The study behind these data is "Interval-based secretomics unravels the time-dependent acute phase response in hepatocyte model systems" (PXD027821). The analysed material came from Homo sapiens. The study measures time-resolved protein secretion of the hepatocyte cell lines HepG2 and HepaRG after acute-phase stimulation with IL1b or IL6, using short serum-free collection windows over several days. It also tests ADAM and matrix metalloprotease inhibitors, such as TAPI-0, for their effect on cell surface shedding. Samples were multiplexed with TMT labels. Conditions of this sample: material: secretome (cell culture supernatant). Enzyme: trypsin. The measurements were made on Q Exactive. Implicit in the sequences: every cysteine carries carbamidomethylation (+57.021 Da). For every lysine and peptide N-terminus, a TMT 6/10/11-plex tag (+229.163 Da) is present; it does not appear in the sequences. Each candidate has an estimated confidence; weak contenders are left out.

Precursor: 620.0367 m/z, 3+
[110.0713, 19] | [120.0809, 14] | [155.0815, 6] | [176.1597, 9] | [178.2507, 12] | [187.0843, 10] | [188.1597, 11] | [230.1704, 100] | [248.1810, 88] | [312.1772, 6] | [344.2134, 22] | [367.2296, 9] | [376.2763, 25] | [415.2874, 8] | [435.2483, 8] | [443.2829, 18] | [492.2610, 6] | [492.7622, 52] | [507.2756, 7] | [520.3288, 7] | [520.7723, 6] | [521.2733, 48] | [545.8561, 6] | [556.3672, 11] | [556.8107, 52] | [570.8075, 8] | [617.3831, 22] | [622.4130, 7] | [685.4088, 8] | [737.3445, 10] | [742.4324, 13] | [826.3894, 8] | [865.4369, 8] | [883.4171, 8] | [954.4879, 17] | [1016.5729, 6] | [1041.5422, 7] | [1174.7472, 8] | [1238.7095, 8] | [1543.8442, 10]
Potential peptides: {"NVIEGPVFRPGSK": 0.99}
Modifications: only the fixed ones
Chemical formula: C79[13C]8H142N20[15N]2O22
Mass error: +0.2 ppm
Bonds covered: 8 of 12
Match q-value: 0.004
From protein: Desmoglein-1 (DSG1, Q02413)
Position in protein: 378-390
Precursor neutral mass: 1857.088 Da
Peptide ends: one end was not made by the enzyme
Residues the ladder does not order: P6-R9, G11-S12
Annotated peaks:
[110.0713, 19] none | [120.0809, 14] Imm-F | [155.0815, 6] none | [176.1597, 9] none | [178.2507, 12] none | [187.0843, 10] none | [188.1597, 11] none | [230.1704, 100] intact tag | [248.1810, 88] none | [312.1772, 6] none | [344.2134, 22] b1+ | [367.2296, 9] none | [376.2763, 25] y1+ | [415.2874, 8] a2+ | [435.2483, 8] none | [443.2829, 18] b2+ | [492.2610, 6] none | [492.7622, 52] none | [507.2756, 7] none | [520.3288, 7] y3+ | [520.7723, 6] none | [521.2733, 48] none | [545.8561, 6] none | [556.3672, 11] b3+ | [556.8107, 52] none | [570.8075, 8] none | [617.3831, 22] y4+ | [622.4130, 7] none | [685.4088, 8] b4+ | [737.3445, 10] none | [742.4324, 13] b5+ | [826.3894, 8] none | [865.4369, 8] none | [883.4171, 8] none | [954.4879, 17] none | [1016.5729, 6] none | [1041.5422, 7] none | [1174.7472, 8] none | [1238.7095, 8] none | [1543.8442, 10] none